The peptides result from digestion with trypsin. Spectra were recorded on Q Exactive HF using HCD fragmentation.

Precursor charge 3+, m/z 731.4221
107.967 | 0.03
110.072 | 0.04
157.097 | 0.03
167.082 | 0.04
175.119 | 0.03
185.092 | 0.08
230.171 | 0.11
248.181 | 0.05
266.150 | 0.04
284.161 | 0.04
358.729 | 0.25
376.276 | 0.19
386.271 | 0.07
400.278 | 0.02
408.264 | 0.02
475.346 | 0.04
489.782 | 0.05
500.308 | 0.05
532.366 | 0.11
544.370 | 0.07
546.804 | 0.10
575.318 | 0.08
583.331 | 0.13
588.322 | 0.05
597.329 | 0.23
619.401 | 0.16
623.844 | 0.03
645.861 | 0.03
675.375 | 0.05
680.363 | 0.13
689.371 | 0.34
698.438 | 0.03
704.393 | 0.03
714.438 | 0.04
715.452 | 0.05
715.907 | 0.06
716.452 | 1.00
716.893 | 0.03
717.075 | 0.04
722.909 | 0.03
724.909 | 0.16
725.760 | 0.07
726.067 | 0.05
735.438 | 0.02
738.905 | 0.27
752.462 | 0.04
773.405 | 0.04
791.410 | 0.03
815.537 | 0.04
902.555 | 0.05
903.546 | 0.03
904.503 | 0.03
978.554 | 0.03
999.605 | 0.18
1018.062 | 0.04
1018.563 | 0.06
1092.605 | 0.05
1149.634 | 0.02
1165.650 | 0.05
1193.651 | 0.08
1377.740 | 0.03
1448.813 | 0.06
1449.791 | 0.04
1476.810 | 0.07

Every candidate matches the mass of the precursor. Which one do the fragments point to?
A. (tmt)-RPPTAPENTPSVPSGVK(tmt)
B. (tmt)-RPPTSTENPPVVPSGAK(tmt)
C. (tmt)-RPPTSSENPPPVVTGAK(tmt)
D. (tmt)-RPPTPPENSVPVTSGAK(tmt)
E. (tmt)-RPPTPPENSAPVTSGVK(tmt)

Best fit: A

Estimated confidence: 0.99
Interpreted peaks: 157.097 internal GV; 167.082 internal PS-H2O; 185.092 internal PS; 230.171 whole tag; 266.150 internal PSV-H2O; 284.161 internal PSV; 358.729 y5++; 376.276 y1+; 386.271 b1+; 408.264 y6++; 475.346 y2+; 489.782 b7++; 500.308 y8++; 532.366 y3+; 546.804 b8++; 588.322 b9-H2O++; 597.329 b9++; 619.401 y4+; 645.861 b10++; 680.363 b11-H2O++; 689.371 b11++; 698.438 y5-H2O+; 716.452 y5+; 735.438 b5-NH3+; 738.905 b12++; 752.462 b5+; 902.555 y7+; 978.554 b7+; 999.605 y8+; 1092.605 b8+; 1165.650 a9+; 1193.651 b9+; 1377.740 b11+; 1448.813 a12+; 1476.810 b12+